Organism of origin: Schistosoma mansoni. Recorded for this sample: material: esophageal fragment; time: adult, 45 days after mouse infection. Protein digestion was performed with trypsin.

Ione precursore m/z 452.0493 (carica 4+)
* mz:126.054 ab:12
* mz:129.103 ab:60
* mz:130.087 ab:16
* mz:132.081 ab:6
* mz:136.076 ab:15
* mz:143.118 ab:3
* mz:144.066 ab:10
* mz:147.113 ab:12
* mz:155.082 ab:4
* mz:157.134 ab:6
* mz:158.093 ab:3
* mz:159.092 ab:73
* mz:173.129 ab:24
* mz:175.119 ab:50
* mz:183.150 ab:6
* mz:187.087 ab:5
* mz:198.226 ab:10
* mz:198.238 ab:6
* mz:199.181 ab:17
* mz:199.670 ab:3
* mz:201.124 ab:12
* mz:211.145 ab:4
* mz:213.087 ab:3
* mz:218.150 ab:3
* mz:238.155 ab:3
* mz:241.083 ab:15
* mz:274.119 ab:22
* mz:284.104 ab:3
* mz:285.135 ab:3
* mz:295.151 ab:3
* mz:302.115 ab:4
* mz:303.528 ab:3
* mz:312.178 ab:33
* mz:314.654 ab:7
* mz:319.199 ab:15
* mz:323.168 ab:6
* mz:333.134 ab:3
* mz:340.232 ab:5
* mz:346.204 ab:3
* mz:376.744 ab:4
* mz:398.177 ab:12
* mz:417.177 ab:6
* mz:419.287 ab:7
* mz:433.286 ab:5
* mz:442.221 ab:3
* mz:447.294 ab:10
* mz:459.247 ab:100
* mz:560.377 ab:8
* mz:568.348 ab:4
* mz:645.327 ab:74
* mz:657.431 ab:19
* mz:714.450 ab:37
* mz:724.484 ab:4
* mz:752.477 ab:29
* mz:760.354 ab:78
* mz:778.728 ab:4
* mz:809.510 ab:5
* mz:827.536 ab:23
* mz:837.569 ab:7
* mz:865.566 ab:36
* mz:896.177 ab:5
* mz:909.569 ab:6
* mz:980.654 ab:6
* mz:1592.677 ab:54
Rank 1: IGSKRPLLLLGPLKTAK
P(correct): 99%
Chemical formula: C84H153N23O20
Monoisotopic mass: 1804.1662 Da
Share of listed intensity explained: 29%
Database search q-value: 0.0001
Precursor neutral mass: 1804.168 Da
Order not fixed by the main ion series: I1-L7
Marked peaks:
| m/z | ion |
|---|---|
| 129.103 | y1-18 |
| 130.087 | y1-17 |
| 143.118 | a2 |
| 147.113 | y1 |
| 201.124 | y2-17 |
| 218.150 | y2 |
| 319.199 | y3 |
| 376.744 | b7(2+) |
| 433.286 | b8(2+) |
| 447.294 | y4 |
| 560.377 | y5 |
| 657.431 | y6 |
| 714.450 | y7 |
| 724.484 | a7 |
| 752.477 | b7 |
| 827.536 | y8 |
| 837.569 | a8 |
| 865.566 | b8 |